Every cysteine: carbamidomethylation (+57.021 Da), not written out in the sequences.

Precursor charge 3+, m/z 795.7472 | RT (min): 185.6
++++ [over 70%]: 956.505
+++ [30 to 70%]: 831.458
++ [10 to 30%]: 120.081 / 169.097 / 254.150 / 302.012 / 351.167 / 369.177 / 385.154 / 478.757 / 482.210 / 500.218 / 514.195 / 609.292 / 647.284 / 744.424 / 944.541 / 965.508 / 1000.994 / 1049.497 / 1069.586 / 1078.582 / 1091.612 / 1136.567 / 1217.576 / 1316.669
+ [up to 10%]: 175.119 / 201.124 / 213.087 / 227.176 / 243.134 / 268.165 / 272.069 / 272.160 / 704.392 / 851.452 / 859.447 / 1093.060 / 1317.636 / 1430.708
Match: ISAINDAGVGEPAVIPDVEIVER + a sodium ion in place of a proton (+21.982 Da) (site open) (prob. 90%)
Protein match: Titin (TTN, Q8WZ42) | Protein's organism: Homo sapiens | Precursor neutral mass: 2384.220 Da
What each peak is:
mz,ion
169.097,int. PA
175.119,y1
201.124,b2
213.087,int. PD
243.134,int. EI
254.150,b3-18
268.165,int. PAV
272.160,b3
478.757,y8^2+
744.424,y6
859.447,y7
956.505,y8
1000.994,y19^2+
1049.497,b11
1069.586,y9
1093.060,y21^2+
1136.567,y22^2+
1217.576,b13

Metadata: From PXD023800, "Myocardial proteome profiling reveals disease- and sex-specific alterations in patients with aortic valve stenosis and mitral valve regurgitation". Organism: Homo sapiens. Sample conditions: run type: pooled QC; method: Q Exactive HF-X, label-free data-dependent acquisition, unfractionated. The protein sample was treated with trypsin for digestion. Fragmented using HCD.